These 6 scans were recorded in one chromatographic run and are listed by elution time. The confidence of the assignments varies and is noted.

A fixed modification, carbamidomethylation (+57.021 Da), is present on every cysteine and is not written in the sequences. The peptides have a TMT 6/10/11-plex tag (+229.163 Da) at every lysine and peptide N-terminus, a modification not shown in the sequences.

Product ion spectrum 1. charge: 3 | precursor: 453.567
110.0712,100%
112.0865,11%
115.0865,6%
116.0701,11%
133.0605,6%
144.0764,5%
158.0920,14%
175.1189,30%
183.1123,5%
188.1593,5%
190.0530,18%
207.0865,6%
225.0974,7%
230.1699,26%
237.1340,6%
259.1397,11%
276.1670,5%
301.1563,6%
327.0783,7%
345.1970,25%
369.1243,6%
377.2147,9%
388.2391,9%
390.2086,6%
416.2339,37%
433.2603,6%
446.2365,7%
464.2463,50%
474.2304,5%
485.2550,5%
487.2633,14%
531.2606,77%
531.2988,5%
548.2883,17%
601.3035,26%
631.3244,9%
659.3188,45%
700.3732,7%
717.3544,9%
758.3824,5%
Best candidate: DAN(+0.98)QVHSTTR - 99%
Backbone bonds with an ion: 9 of 9
Protein: Interferon regulatory factor 2-binding protein 2 (IRF2BP2, Q7Z5L9)
Assigned peaks:
110.07: immonium H
112.09: immonium R-NH3
158.09: y1-NH3
175.12: y1
207.09: HS-H2O internal
225.10: HS internal
230.17: whole tag
237.13: VH internal
259.14: y2-NH3
276.17: y2
301.16: y5(2+)
345.20: b1
377.21: y3
388.24: a2
416.23: b2
446.24: y4-H2O
464.25: y4
531.26: b3
601.30: y5
631.32: a4
659.32: b4
700.37: y6
758.38: b5

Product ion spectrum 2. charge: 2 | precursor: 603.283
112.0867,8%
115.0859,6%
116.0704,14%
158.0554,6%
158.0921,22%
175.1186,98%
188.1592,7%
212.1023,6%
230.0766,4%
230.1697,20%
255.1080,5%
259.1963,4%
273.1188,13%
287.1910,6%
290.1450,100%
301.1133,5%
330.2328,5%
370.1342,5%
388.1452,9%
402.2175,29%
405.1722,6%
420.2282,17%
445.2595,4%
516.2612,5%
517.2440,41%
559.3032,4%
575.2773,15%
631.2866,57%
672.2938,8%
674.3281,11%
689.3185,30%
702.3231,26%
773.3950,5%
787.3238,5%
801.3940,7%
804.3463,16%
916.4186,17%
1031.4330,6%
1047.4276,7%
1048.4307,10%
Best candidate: GDN(+0.98)NAVDDR - 98%
Backbone bonds with an ion: 8 of 8
Assigned peaks:
112.09: immonium R-NH3
158.09: y1-NH3
175.12: y1
230.08: N(+0.98)N internal
230.17: whole tag
259.20: a1
273.12: y2-NH3
287.19: b1
290.15: y2
301.11: N(+0.98)NA internal
388.15: y3-NH3
402.22: b2
405.17: y3
517.24: b3
575.28: y5
631.29: b4
672.29: y6-NH3
674.33: a5
689.32: y6
702.32: b5
773.40: a6
787.32: y7-NH3
801.39: b6
804.35: y7
916.42: b7

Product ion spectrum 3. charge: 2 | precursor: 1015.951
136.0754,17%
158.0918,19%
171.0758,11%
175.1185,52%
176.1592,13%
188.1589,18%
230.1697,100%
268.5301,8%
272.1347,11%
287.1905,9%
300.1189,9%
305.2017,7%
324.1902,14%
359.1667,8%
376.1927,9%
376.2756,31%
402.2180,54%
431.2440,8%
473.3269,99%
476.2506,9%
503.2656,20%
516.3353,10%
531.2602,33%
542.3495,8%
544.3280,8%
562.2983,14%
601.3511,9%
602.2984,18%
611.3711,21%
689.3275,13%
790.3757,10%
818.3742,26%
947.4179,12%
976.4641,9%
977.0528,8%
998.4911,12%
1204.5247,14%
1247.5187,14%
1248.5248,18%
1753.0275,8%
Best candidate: GDEASEEGQN(+0.98)GS(+79.97)SPK - 85%; another sequence or form - 15%
Backbone bonds with an ion: 10 of 14
Protein: Alpha-adducin (ADD1, P35611)
Assigned peaks:
230.17: whole tag
287.19: b1
376.28: y1
402.22: b2
473.33: y2
503.27: a3
531.26: b3
542.35: y3-H2O
602.30: b4
689.33: b5
790.38: a6
818.37: b6
947.42: b7
1247.52: b10
1248.52: b10 M+1

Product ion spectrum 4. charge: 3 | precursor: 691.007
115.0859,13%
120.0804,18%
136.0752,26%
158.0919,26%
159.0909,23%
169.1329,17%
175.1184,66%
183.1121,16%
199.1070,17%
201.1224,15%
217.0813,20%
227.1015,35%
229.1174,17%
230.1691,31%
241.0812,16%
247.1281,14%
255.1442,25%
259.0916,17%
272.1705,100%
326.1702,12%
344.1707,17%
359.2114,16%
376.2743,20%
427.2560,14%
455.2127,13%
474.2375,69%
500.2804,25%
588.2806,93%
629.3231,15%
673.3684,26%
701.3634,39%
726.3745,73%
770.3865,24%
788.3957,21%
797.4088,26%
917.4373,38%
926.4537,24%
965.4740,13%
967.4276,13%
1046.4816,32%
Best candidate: EN(+0.98)NISEEVEAPEVEPR - 95%
Backbone bonds with an ion: 14 of 15
Protein: mRNA (2'-O-methyladenosine-N(6)-)-methyltransferase (PCIF1, Q9H4Z3)
Assigned peaks:
158.09: y1-NH3
175.12: y1
183.11: IS-H2O internal
199.11: PE-CO internal
201.12: IS internal
217.08: SE internal
227.10: PE internal
229.12: EV internal
230.17: whole tag
241.08: EE-H2O internal
255.14: y2-NH3
259.09: EE internal
272.17: y2
326.17: PEV internal
359.21: b1
455.21: y8-NH3(2+)
474.24: b2
500.28: y4
588.28: b3
629.32: y5
673.37: a4
701.36: b4
726.37: y6
770.39: b5-H2O
788.40: b5
797.41: y7
917.44: b6
926.45: y8
1046.48: b7

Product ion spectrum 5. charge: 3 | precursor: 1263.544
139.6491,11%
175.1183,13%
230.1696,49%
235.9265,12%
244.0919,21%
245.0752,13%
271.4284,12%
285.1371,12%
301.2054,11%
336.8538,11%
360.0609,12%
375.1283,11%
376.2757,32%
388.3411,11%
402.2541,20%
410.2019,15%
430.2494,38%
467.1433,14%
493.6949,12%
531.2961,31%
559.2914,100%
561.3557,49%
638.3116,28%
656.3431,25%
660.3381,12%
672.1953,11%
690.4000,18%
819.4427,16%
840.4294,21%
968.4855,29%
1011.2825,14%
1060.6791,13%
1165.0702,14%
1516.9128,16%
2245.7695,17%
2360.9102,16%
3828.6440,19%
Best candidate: AEEPPSQLDQDTQVQDMDEGS(+79.97)DDEEEGQK via the M+1 peak - 50%; AEEPPSQLDQDT(+79.97)QVQDMDEGSDDEEEGQK via the M+1 peak - 35%
Protein: Splicing factor 3A subunit 1 (SF3A1, Q15459)
Assigned peaks (best match):
230.17: whole tag
244.09: DQ internal
245.08: DE internal
301.21: b1
376.28: y1
402.25: a2
410.20: PPSQ internal
430.25: b2
531.30: a3
559.29: b3
561.36: y3
638.31: PPSQLD internal
656.34: b4
690.40: y4
819.44: y5
840.43: b6
968.49: b7

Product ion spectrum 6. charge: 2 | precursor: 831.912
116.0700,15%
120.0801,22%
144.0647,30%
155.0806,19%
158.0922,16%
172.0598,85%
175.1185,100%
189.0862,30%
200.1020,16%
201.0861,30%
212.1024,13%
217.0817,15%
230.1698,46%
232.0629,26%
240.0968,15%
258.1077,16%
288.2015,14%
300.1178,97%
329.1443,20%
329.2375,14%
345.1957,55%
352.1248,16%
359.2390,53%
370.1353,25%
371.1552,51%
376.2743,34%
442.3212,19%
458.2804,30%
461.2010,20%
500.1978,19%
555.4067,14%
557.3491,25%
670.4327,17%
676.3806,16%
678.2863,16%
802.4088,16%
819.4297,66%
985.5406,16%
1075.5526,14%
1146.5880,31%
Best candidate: DLVLAEDEEMNR - 99%
Backbone bonds with an ion: 6 of 11
Termini: one end was not made by the enzyme
Assigned peaks:
158.09: y1-NH3
175.12: y1
230.17: whole tag
345.20: b1
458.28: b2
557.35: b3
670.43: b4
678.29: y5
985.54: b7

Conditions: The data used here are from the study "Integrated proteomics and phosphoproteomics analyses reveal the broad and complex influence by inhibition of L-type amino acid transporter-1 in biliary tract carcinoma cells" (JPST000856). The sample derives from Homo sapiens. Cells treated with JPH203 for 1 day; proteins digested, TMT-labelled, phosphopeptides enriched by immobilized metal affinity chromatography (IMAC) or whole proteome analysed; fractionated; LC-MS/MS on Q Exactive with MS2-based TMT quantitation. Sample conditions: strain: KKU-213; material: biliary tract cancer cells; extract: whole proteome. Cleaved with trypsin. Instrument of acquisition: Q Exactive.